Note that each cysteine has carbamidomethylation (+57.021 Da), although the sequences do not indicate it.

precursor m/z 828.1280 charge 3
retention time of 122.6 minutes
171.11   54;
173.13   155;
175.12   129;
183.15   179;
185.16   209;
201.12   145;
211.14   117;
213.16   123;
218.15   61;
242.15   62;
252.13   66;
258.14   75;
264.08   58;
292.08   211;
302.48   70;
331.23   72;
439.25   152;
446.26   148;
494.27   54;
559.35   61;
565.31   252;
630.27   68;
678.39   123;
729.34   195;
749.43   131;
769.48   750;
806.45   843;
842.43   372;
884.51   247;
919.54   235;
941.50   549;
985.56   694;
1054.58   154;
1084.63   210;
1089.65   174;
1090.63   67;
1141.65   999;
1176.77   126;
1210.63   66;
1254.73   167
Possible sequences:
1. LVKDAADEVLSSLGVTDPLLDLAK | 0.99
Molecular formula: C110H188N26O38 | Calculated mass: 2481.3578 Da | Mass error: +1.8 ppm | Intensity explained: 65% | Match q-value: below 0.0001 | Precursor neutral mass: 2481.362 Da
Fragment assignments: 171.11 (int(LG)); 183.15 (int(PL-CO)); 185.16 (a2); 201.12 (y2-NH3); 211.14 (int(PL)); 213.16 (b2); 218.15 (y2); 258.14 (int(SLG)); 331.23 (y3); 439.25 (b4-NH3); 446.26 (y4); 559.35 (y5); 769.48 (y7); 842.43 (b8); 884.51 (y8); 941.50 (b9); 985.56 (y9); 1054.58 (b10); 1084.63 (y10); 1141.65 (y11); 1210.63 (b12-H2O); 1254.73 (y12)

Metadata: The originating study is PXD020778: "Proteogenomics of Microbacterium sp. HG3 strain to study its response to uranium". The sample analysed here came from Microbacterium sp. Conditions of this sample: strain: HG3. Peptides were generated by digestion with trypsin. Spectrometer: Q Exactive HF.